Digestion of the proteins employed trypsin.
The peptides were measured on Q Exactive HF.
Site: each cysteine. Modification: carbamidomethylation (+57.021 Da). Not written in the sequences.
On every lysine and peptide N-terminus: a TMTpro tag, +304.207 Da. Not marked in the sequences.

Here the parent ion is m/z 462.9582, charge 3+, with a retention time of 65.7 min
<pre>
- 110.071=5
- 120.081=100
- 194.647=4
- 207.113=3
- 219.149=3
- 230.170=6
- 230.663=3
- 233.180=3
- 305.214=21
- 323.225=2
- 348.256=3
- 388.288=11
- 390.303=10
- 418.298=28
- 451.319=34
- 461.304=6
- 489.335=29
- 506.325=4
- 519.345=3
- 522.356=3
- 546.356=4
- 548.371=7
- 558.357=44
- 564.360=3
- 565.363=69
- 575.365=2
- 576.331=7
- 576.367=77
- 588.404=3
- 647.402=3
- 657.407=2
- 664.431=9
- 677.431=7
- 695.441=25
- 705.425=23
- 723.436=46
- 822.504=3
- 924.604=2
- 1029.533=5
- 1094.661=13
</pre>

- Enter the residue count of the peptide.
  Residues: 7.

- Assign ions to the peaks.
  y1 = 451.319, y2 = 565.363, y3 = 664.431, b1 = 418.298, b2 = 489.335, b3 = 576.367, b4 = 723.436, b5 = 822.504, y3-NH3 = 647.402, b3-H2O = 558.357, b4-H2O = 705.425, a1 = 390.303, a3 = 548.371, a4 = 695.441, immonium F = 120.081, whole tag = 305.214

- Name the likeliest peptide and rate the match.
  {"IASFVNK": "99%"}

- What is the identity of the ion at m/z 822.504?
  The peak at m/z 822.504 is the ion b5, which here means the first 5 residues (IASFV), charge 1+.

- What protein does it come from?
  Engulfment and cell motility 1 (Elmo1, G8CYZ7), residues 184 to 190.